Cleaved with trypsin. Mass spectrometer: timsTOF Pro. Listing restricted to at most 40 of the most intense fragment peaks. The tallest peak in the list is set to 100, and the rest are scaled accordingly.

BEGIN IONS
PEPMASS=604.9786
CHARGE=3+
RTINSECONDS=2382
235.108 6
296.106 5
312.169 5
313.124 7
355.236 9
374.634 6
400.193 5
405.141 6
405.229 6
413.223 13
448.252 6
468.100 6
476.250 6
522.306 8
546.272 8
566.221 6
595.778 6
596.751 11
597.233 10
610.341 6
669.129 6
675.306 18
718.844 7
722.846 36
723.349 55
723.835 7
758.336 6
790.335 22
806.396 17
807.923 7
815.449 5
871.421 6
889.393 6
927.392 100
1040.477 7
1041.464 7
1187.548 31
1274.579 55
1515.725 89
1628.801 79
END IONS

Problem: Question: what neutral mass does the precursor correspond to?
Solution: Subtract 1.00728 from the m/z and multiply the result by 3: 1811.914 Da.

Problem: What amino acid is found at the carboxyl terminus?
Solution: R (arginine).

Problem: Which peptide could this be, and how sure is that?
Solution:
1. ALLAGLSFIHDEENQR: very high, 99%

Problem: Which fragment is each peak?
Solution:
y5 675.31
y6 790.34
y7 927.39
y8 1040.48
y9 1187.55
y10 1274.58
y12++ 722.85
y13 1515.73
y14 1628.80
y3-NH3 400.19
y14-NH3++ 806.40
internal SF 235.11
internal LLAG 355.24
y12++ M+1 723.35

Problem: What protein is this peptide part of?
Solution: Ribonuclease BN (CCNA_01916, A0A0H3CAM7), residues 142 to 157.

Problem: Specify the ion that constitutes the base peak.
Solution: m/z 927.392 is identified as y7, representing the last 7 residues (HDEENQR), charge 1+.

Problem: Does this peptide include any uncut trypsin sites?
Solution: No, none.